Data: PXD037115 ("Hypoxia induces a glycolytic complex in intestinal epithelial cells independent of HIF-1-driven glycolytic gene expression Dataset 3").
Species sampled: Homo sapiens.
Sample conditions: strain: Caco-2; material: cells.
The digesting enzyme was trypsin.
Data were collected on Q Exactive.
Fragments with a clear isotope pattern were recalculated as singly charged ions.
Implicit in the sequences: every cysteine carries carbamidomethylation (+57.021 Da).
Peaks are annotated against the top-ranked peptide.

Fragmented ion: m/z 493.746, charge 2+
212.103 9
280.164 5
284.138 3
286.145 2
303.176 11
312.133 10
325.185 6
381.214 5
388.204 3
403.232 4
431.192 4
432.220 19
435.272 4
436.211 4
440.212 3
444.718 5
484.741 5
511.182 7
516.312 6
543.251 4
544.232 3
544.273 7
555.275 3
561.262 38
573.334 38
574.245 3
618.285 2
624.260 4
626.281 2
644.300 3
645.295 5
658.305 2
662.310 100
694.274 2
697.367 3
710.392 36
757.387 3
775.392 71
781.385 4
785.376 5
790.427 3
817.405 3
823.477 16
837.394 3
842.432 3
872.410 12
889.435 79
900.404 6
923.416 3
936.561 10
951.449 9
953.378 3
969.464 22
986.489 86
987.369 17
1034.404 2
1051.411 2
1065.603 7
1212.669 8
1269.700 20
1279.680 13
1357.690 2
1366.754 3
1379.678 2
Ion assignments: 212.103 b2+, 303.176 y2+, 325.185 b3+, 388.204 y6++, 432.220 y3+, 436.211 y7-H2O++, 484.741 precursor-H2O++, 543.251 y4-H2O+, 544.232 y4-NH3+, 555.275 b5+, 561.262 y4+, 644.300 y5-H2O+, 662.310 y5+, 757.387 y6-H2O+, 775.392 y6+, 872.410 y7-NH3+, 889.435 y7+, 986.489 precursor+
Matches:
  PNLTEEQR - 99%
Elemental formula: C40H67N13O16 | Calculated mass: 985.4829 Da | Intensity explained: 58% | Protein match: Immunoglobulin G-binding protein A (spa, P38507) | Taxon: Staphylococcus aureus | Cleavage: one end was not made by the enzyme